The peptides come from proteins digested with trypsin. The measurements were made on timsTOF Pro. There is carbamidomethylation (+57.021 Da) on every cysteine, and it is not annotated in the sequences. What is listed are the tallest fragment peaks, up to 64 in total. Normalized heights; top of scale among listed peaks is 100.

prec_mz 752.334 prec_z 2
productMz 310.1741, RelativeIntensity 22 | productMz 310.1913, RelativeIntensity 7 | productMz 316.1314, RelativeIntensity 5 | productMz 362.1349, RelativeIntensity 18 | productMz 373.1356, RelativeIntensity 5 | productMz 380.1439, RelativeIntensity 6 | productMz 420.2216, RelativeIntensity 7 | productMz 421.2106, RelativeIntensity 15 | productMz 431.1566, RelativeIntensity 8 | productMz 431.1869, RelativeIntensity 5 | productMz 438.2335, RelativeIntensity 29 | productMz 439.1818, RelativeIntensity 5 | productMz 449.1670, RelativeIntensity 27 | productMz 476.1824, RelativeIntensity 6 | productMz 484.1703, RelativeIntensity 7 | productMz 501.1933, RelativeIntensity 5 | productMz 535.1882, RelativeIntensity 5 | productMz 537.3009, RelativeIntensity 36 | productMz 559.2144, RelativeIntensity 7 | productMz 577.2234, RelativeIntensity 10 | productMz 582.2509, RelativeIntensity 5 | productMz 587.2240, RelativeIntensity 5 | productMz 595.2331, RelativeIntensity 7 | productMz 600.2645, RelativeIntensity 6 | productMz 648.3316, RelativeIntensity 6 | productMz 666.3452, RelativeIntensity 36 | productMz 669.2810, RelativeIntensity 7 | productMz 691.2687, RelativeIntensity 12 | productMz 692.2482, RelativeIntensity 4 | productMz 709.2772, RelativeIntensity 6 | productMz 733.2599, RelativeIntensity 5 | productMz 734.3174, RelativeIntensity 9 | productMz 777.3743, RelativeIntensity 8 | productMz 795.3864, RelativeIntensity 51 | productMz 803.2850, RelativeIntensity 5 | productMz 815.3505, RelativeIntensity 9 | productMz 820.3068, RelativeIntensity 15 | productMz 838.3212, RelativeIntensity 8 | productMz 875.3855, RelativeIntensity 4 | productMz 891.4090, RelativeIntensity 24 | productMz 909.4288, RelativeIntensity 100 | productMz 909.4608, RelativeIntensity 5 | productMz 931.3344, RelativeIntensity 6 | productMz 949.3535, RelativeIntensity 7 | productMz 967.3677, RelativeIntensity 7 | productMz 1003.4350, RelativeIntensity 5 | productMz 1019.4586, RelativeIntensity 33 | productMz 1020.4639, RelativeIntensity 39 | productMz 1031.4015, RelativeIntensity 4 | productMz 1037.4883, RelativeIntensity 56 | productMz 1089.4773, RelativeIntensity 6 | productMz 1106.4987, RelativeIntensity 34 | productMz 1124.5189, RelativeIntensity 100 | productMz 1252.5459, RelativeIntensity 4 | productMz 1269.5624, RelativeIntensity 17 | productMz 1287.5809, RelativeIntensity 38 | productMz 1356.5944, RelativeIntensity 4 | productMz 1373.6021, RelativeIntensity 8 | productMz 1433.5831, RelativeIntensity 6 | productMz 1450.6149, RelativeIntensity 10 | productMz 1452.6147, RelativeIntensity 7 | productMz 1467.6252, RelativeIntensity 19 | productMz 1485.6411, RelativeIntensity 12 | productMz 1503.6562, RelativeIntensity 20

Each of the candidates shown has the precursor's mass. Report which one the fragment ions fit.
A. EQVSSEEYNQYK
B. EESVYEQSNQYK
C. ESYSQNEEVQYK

Answer: C

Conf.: very strong, 99%
Peak labels: 310.1741 [y_2+], 438.2335 [y_3+], 537.3009 [y_4+], 666.3452 [y_5+], 795.3864 [y_6+], 909.4288 [y_7+], 1037.4883 [y_8+], 1124.5189 [y_9+], 1287.5809 [y_10+], 380.1439 [b_3+], 595.2331 [b_5+], 709.2772 [b_6+], 838.3212 [b_7+], 967.3677 [b_8+], 420.2216 [y_3-H2O+], 421.2106 [y_3-NH3+], 648.3316 [y_5-H2O+], 777.3743 [y_6-H2O+], 1020.4639 [y_8-NH3+], 1106.4987 [y_9-H2O+], 1269.5624 [y_10-H2O+], 1356.5944 [y_11-H2O+], 362.1349 [b_3-H2O+], 449.1670 [b_4-H2O+], 577.2234 [b_5-H2O+], 691.2687 [b_6-H2O+], 692.2482 [b_6-NH3+], 820.3068 [b_7-H2O+], 949.3535 [b_8-H2O+], 1503.6562 [precursor+], 373.1356 [internal NEE], 501.1933 [internal QNEE]